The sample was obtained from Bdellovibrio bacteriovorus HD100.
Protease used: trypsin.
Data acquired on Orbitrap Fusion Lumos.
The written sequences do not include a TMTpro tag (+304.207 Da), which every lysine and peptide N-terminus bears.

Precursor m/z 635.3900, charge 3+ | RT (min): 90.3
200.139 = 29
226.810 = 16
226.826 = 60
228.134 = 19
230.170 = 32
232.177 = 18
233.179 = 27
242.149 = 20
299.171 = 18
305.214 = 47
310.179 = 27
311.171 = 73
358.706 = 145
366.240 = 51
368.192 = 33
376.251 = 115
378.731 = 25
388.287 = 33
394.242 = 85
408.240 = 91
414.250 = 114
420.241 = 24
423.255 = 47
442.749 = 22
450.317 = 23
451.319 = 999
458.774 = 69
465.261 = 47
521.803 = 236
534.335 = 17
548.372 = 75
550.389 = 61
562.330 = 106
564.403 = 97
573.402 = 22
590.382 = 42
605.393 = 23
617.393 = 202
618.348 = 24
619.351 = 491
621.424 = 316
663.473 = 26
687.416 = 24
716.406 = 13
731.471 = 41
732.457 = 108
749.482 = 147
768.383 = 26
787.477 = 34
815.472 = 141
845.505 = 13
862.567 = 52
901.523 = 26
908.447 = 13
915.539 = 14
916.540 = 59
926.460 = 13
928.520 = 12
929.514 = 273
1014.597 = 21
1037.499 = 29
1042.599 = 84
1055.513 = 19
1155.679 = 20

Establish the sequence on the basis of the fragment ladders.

For precursor m/z 635.3900 and charge 3+: neutral mass 1903.148 Da.

y series from the C-terminal end, starting value H2O + H+ (19.018):
y1 451.319: +432.301 = K(+304.21)
y2 564.403: +113.084 = L/I
y3 621.424: +57.021 = G
y4 749.482: +128.058 = Q
y5 862.567: +113.085 = L/I
Intact peptide (MH+) less the final y ion: 1041.59 = a gap, left open

b series read N-terminus first; origin at a proton (1.007):
b1 376.251: +375.244 = A with the terminal +304.21
b2 562.330: +186.079 = W
b3 619.351: +57.021 = G
b4 716.406: +97.055 = P
b5 815.472: +99.066 = V
b6 929.514: +114.042 = N
b7 1042.599: +113.085 = L/I
b8 1155.679: +113.080 = L/I

We match the spectrum to AWGPVNLLQGLK, calculated mass 1903.154 Da. These steps cannot tell L from I.

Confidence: 0.99
Annotated peaks: 200.139: internal NL-CO, 228.134: internal NL, 242.149: internal LQ, 299.171: internal LQG, 305.214: tag ion, 311.171: internal PVN, 368.192: internal GPVN, 376.251: b1, 451.319: y1, 534.335: a2, 562.330: b2, 564.403: y2, 619.351: b3, 621.424: y3, 716.406: b4, 731.471: y4-H2O, 732.457: y4-NH3, 749.482: y4, 787.477: a5, 815.472: b5, 862.567: y5, 901.523: a6, 929.514: b6, 1014.597: a7, 1042.599: b7, 1155.679: b8